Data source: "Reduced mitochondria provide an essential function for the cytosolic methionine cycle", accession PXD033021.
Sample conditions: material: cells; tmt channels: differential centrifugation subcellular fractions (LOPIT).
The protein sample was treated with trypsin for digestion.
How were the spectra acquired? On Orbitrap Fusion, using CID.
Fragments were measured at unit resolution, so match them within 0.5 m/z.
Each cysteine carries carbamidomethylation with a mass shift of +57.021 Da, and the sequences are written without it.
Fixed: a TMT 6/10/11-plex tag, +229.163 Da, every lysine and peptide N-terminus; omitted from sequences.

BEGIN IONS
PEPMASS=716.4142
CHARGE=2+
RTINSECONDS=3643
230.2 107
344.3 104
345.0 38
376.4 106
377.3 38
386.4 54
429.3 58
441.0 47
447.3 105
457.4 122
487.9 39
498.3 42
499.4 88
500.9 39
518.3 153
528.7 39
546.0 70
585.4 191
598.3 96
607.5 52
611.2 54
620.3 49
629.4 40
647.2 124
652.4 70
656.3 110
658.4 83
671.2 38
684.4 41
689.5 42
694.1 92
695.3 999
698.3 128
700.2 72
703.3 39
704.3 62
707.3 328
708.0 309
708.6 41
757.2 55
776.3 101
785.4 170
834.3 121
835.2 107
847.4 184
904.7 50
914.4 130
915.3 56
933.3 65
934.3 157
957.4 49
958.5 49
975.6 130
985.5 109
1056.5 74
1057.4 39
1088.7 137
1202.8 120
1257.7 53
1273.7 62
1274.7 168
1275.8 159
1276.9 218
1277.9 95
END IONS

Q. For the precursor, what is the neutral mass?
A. 1430.814 Da; that is (m/z − 1.00728) times 2.

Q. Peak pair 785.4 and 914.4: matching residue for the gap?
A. Here the gap is 129.0, a match for glutamate (E) with its residue mass of 129.0.

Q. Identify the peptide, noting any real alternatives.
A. NLQAEEAAK
Est. probability: 99%
Alternative assignments: none

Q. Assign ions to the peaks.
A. 344.3 = b1; 376.4 = y1; 377.3 = y1 13C; 447.3 = y2; 457.4 = b2; 518.3 = y3; 585.4 = b3; 629.4 = y4-H2O; 647.2 = y4; 656.3 = b4; 707.3 = precursor-H2O(2+); 776.3 = y5; 785.4 = b5; 847.4 = y6; 914.4 = b6; 915.3 = b6 13C; 975.6 = y7; 985.5 = b7; 1056.5 = b8; 1057.4 = b8 13C; 1088.7 = y8

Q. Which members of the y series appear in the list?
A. y1, y2, y3, y4, y5, y6, y7 and y8.

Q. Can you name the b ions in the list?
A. b1, b2, b3, b4, b5, b6, b7 and b8.

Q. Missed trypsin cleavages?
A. No, none.

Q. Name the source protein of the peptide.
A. VPS37 C-terminal domain-containing protein (PAPYR_3796, A0ABQ8ULK5), residues 193 to 201.